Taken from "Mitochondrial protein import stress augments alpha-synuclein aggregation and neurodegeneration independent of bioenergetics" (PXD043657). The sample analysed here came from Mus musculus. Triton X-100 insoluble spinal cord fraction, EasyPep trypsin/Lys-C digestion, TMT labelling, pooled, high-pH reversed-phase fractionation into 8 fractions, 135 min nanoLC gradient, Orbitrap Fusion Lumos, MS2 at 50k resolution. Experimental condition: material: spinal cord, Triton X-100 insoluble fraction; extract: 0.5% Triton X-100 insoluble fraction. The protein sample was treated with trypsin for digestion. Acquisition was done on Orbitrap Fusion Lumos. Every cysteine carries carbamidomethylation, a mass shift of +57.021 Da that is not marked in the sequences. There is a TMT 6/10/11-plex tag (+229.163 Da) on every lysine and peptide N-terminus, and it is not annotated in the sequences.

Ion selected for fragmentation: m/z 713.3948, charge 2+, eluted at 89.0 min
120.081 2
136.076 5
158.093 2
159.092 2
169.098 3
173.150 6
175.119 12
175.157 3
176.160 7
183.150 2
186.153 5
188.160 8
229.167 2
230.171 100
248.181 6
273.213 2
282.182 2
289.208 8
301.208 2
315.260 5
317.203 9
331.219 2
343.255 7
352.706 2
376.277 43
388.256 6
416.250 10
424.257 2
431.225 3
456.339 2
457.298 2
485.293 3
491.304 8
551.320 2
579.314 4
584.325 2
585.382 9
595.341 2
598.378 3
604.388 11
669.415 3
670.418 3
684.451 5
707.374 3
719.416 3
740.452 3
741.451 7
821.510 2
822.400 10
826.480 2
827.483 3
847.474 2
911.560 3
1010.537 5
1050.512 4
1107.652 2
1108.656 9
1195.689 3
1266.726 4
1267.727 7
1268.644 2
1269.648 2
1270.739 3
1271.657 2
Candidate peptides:
* WYQDLDK (confidence 99%)
Modified residues: only the fixed ones
Explained intensity: 53%
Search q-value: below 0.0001
Measured neutral mass: 1424.775 Da
Stretches of unproven order: none
Fragment annotation: 136.076 [imm. Y], 159.092 [imm. W], 230.171 [cleaved tag], 376.277 [y1], 388.256 [a1], 416.250 [b1], 491.304 [y2], 551.320 [a2], 579.314 [b2], 604.388 [y3], 707.374 [b3], 719.416 [y4], 822.400 [b4], 847.474 [y5], 1010.537 [y6], 1050.512 [b6]